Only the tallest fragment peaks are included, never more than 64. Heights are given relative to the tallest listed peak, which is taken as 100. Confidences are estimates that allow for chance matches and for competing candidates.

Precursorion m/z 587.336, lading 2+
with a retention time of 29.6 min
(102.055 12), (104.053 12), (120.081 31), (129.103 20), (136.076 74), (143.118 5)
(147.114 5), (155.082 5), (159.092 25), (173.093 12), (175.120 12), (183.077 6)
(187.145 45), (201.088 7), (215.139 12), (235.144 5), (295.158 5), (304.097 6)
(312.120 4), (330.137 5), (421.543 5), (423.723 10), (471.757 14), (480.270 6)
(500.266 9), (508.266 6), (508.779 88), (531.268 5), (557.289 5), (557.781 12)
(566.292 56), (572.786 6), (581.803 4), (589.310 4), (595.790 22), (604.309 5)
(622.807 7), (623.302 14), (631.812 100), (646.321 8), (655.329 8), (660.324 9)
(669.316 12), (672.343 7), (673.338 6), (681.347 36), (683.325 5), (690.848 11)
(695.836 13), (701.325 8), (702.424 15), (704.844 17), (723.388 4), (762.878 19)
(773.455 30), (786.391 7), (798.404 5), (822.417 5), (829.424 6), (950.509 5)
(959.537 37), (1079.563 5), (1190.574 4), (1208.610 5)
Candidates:
  TLWATNNIIK (0.90)
Mods: none; Molecular formula: C54H88N14O15; Theoretical neutral mass: 1172.6554 Da; Backbone bonds with an ion: 4 of 9; Species: Methanococcus maripaludis; Measured neutral mass: 1172.657 Da
Assignments: 187.145 (a(2)), 959.537 (y(8)), 773.455 (y(7)), 159.092 (imm. W), 129.103 (y(1)-H2O), 702.424 (y(6)), 471.757 (y(8)-NH3^2+), 215.139 (b(2)), 480.270 (y(8)^2+), 147.114 (y(1))

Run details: The study covers Nitratidesulfovibrio vulgaris str. Hildenborough and Methanococcus maripaludis S2. Recorded for this sample: treatment: monoculture; material: whole cells; medium: CCMA medium, anaerobic, 37 °C; time: stationary phase. Digested with trypsin. Mass spectrometer: Orbitrap Exploris 480. Fragmentation method: HCD.